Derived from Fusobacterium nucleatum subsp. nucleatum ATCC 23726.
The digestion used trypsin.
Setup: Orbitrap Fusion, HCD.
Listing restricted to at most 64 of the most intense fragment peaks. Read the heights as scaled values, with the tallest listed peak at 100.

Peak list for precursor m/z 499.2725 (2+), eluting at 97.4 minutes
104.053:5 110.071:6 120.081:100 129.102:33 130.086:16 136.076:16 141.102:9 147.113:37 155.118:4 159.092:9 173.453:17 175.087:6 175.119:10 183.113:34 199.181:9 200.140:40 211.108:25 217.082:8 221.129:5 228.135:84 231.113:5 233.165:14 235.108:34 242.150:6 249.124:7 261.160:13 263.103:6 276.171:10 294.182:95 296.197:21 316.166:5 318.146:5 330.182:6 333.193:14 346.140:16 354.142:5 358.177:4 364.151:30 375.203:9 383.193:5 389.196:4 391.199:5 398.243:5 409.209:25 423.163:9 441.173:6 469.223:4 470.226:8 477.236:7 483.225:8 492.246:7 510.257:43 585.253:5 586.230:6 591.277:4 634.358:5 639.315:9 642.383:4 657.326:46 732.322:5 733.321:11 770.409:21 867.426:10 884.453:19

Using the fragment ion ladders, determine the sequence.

Precursor record: m/z 499.2725 | charge 2+ | neutral mass 996.530 Da.

y series, read from the C-terminus, beginning at water plus a proton (19.018):
y1 147.113: +128.095 = K
y2 294.182: +147.069 = F
y3 409.209: +115.027 = D
y4 510.257: +101.048 = T
y5 657.326: +147.069 = F
y6 770.409: +113.083 = L/I
y7 884.453: +114.044 = N
Interval from the last y ion to the full peptide (MH+): 113.08 = L/I

Answer: the peptide is INIFTDFK, with calculated mass 996.528 Da. The ladders do not distinguish L from I.

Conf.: 99%
Fragment annotation: imm(F) at 120.081; y1-H2O at 129.102; y1-NH3 at 130.086; y1 at 147.113; a2 at 200.140; b2-NH3 at 211.108; internal-TD at 217.082; internal-FT-CO at 221.129; b2 at 228.135; internal-FT-H2O at 231.113; internal-IF-CO at 233.165; internal-DF-CO at 235.108; internal-FT at 249.124; internal-IF at 261.160; internal-DF at 263.103; y2-H2O at 276.171; y2 at 294.182; internal-FTD-H2O at 346.140; internal-FTD at 364.151; internal-NIF at 375.203; y3-H2O at 391.199; y3 at 409.209; internal-IFTD at 477.236; y4-H2O at 492.246; y4 at 510.257; y5-H2O at 639.315; y5 at 657.326; y6 at 770.409; y7-NH3 at 867.426; y7 at 884.453